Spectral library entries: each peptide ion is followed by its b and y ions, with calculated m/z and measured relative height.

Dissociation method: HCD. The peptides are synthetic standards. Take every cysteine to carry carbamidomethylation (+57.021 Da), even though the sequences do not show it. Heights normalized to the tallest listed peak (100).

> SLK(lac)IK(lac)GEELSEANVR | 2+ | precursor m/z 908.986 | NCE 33
175.119	34	y1
201.123	6	b2
401.239	65	b3
459.267	11	y4
514.324	11	b4
588.310	5	y5
675.342	18	y6
788.426	15	y7
917.469	16	y8
1046.511	12	y9
1103.533	100	y10
1303.649	83	y11
1416.733	50	y12

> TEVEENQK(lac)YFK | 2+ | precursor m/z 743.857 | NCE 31
147.113	15	y1
231.098	100	b2
294.181	15	y2
330.166	13	b3
450.235	1	y6++
457.245	15	y3
459.209	4	b4
514.756	1	y7++
579.277	1	y8++
628.812	2	y9++
657.361	12	y4
702.294	2	b6
785.419	6	y5
899.462	14	y6
1028.505	25	y7
1030.469	2	b8
1157.547	35	y8
1256.616	24	y9
1385.658	1	y10

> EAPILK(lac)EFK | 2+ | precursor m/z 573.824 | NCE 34
147.113	18	y1
201.087	11	b2
294.181	26	y2
298.140	3	b3
312.174	1	y4++
368.716	2	y5++
423.224	12	y3
473.784	47	y7++
509.303	1	y8++
623.340	43	y4
736.424	100	y5
849.508	40	y6
946.561	37	y7

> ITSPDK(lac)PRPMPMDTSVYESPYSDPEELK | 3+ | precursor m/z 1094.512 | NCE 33
147.113	9	y1
215.139	12	b2
260.197	19	y2
389.239	17	y3
514.251	13	b5
615.335	100	y5
817.394	15	y7
1077.510	41	y9
1164.542	28	y10
1382.628	12	b24++
1456.648	15	y12

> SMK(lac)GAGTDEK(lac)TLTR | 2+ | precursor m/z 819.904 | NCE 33
175.119	23	y1
219.080	3	b2
276.167	8	y2
389.251	5	y3
419.196	21	b3
476.217	5	b4
490.298	11	y4
690.414	13	y5
710.868	6	y12++
776.388	3	y13++
819.457	62	y6
934.484	15	y7
1035.532	15	y8
1092.553	61	y9
1163.590	27	y10
1220.612	100	y11
1420.728	16	y12

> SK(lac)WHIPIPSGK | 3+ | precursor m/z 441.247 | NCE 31
147.113	16	y1
194.613	11	y4++
204.134	19	y2
251.155	4	y5++
288.155	19	b2
291.166	18	y3
299.682	12	y6++
306.150	7	b4++
356.224	2	y7++
362.692	12	b5++
388.219	100	y4
411.219	10	b6++
424.753	3	y8++
474.235	12	b3
501.303	7	y5
517.793	2	y9++
559.803	2	b9++
598.356	31	y6
611.294	50	b4
711.440	6	y7
724.378	13	b5
821.430	1	b6
848.499	1	y8
1034.578	1	y9

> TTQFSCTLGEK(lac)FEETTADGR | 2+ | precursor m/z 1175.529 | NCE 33
175.119	40	y1
232.140	100	y2
331.161	23	b3
347.167	25	y3
418.204	17	y4
478.230	18	b4
519.252	28	y5
620.300	48	y6
749.342	33	y7
878.385	40	y8
1025.453	47	y9
1225.570	38	y10
1354.612	26	y11
1411.634	94	y12
1524.718	32	y13
1625.765	16	y14

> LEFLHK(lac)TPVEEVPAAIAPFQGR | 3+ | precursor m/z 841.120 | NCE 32
175.119	9	y1
338.182	5	y6++
360.199	2	y3
390.202	9	b3
420.734	5	b6++
507.267	3	y4
519.785	8	b8++
569.319	21	b9++
604.320	40	y5
675.357	18	y6
698.361	9	b11++
742.399	8	y14++
788.441	16	y7
796.422	4	b13++
840.461	80	b6
859.478	40	y8
930.516	9	y9
941.507	33	y17++
941.509	33	b7
1027.568	100	y10
1137.630	22	b9
1395.715	22	b11
1494.784	19	b12

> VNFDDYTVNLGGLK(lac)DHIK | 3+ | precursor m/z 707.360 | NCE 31
147.113	25	y1
214.119	84	b2
260.197	4	y2
361.187	8	b3
397.256	27	y3
413.245	27	y6++
441.756	4	y7++
470.267	12	y8++
476.214	6	b4
512.283	19	y4
526.809	4	y9++
591.241	5	b5
633.364	2	y11++
683.888	16	y12++
712.399	12	y5
765.420	12	y13++
822.933	9	y14++
825.483	6	y6
880.447	11	y15++
882.504	23	y7
939.526	100	y8
954.420	1	b8
1052.610	28	y9
1068.463	2	b9
1166.653	36	y10
1265.721	20	y11
1366.769	10	y12

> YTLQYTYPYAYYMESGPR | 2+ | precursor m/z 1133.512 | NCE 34
175.119	11	y1
265.118	14	b2
272.172	4	y2
416.225	11	y4
506.261	5	b4
545.268	5	y5
839.372	7	y7
1002.435	7	y8
1073.472	6	y9
1236.535	6	y10
1333.588	100	y11
1496.651	30	y12
1597.699	26	y13
1760.762	11	y14

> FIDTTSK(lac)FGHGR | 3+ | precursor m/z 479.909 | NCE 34
175.119	14	y1
185.103	1	y3++
232.140	27	y2
261.160	10	b2
287.148	2	y5++
369.199	20	y3
376.187	4	b3
387.206	11	y6++
426.221	66	y4
430.722	15	y7++
481.246	14	y8++
531.770	9	y9++
573.289	100	y5
589.283	14	y10++
645.826	2	y11++
773.405	39	y6
860.437	71	y7
961.485	37	y8
1062.533	7	y9
1177.560	4	y10